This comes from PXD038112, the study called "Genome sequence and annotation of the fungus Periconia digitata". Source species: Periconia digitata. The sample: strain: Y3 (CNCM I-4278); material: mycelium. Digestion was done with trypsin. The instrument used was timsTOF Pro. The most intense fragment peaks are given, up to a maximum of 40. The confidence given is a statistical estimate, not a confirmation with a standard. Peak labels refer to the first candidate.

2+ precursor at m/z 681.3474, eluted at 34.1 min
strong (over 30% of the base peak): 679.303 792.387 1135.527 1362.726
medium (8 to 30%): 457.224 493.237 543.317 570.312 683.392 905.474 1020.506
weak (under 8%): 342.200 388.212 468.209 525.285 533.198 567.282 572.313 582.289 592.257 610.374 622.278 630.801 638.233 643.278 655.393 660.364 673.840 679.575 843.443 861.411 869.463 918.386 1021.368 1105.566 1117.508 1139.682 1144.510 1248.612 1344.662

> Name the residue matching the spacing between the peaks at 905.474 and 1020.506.
The gap is 115.032, which matches aspartate (D), residue mass 115.027.

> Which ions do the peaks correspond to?
b3 342.20 | b4 457.22 | y5 493.24 | b5 570.31 | y6 622.28 | y7 679.30 | b6 683.39 | y8 792.39 | b8 869.46 | y9 905.47 | y10 1020.51 | y11-H2O 1117.51 | y11 1135.53 | y12 1248.61

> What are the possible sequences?
  LIDDLLGESMGAK, 0.99